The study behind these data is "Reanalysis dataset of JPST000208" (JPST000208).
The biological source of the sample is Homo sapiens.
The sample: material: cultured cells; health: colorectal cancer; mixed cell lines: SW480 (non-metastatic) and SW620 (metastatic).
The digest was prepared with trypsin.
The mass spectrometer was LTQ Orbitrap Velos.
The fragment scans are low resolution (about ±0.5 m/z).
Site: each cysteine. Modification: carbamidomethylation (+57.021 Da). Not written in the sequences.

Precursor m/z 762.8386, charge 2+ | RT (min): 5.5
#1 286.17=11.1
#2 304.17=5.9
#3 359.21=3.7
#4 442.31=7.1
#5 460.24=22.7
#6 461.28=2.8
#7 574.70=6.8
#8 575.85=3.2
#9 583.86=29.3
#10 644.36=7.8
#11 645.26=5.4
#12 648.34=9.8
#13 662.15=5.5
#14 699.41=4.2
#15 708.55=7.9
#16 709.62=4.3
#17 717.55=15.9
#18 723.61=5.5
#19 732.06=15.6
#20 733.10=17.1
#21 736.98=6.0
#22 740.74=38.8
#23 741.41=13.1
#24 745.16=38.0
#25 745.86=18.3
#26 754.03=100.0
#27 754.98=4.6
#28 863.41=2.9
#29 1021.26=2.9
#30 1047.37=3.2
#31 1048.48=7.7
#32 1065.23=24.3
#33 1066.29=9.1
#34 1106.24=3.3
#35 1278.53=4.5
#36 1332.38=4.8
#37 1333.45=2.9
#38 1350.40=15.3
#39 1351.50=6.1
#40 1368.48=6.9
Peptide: TKETNCESDRER (0.90)
PTMs: only the fixed ones | Monoisotopic mass: 1523.6634 Da | Mass error: -0.5 ppm | Matched intensity: 52% | Protein match: E3 ubiquitin-protein ligase HUWE1 (HUWE1, Q7Z6Z7) | Location: 3356-3367 | Residues the ladder does not order: T1-K2, T4-E7, S8-R10
Annotation: 286.17: y2-H2O, 304.17: y2, 359.21: b3, 460.24: y3 or b4, 574.70: y9-H2O^2+, 583.86: y9^2+, 644.36: y5-H2O, 648.34: y10^2+, 662.15: y5, 754.03: prec-H2O^2+, 863.41: b7, 1065.23: y8 or b9, 1278.53: y10-NH3, 1332.38: b11-H2O, 1350.40: b11, 1351.50: b11 isotope